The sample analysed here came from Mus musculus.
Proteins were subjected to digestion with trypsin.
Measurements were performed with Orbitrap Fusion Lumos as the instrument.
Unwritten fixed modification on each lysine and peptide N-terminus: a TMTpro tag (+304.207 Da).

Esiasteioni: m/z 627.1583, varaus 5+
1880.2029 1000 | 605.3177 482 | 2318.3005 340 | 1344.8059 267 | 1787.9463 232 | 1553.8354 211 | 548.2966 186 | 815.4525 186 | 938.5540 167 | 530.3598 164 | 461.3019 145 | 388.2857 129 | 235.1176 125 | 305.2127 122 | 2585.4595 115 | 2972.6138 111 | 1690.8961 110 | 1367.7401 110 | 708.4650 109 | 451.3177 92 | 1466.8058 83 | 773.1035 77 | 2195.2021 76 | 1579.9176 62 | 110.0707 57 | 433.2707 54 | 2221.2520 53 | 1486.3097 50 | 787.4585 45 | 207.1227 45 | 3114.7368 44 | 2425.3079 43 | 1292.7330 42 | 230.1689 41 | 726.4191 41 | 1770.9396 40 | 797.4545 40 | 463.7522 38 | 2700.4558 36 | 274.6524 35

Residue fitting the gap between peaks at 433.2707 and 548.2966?
Measured gap 115.0259 versus residue mass 115.0269: a match to aspartate (D).

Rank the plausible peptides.
QDGPLPKPHSVSLNDTETRK - 0.99

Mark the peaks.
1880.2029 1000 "n/a" | 605.3177 482 "b3" | 2318.3005 340 "n/a" | 1344.8059 267 "b7" | 1787.9463 232 "y13" | 1553.8354 211 "y11" | 548.2966 186 "b2" | 815.4525 186 "b5" | 938.5540 167 "y5" | 530.3598 164 "int. PK" | 461.3019 145 "n/a" | 388.2857 129 "n/a" | 235.1176 125 "int. PH" | 305.2127 122 "cleaved tag" | 2585.4595 115 "n/a" | 2972.6138 111 "n/a" | 1690.8961 110 "y12" | 1367.7401 110 "y9" | 708.4650 109 "y3" | 451.3177 92 "y1" | 1466.8058 83 "y10" | 773.1035 77 "y15+++" | 2195.2021 76 "n/a" | 1579.9176 62 "n/a" | 110.0707 57 "imm H" | 433.2707 54 "b1" | 2221.2520 53 "n/a" | 1486.3097 50 "n/a" | 787.4585 45 "a5" | 207.1227 45 "int. PH-CO" | 3114.7368 44 "n/a" | 2425.3079 43 "n/a" | 1292.7330 42 "y18++" | 230.1689 41 "n/a" | 726.4191 41 "n/a" | 1770.9396 40 "n/a" | 797.4545 40 "n/a" | 463.7522 38 "n/a" | 2700.4558 36 "n/a" | 274.6524 35 "n/a"

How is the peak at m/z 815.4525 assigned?
For m/z 815.4525, the assignment is b5: the first 5 residues (QDGPL), charge 1+.

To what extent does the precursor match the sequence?
Against the calculated m/z of 627.1584, the error is -0.2 ppm.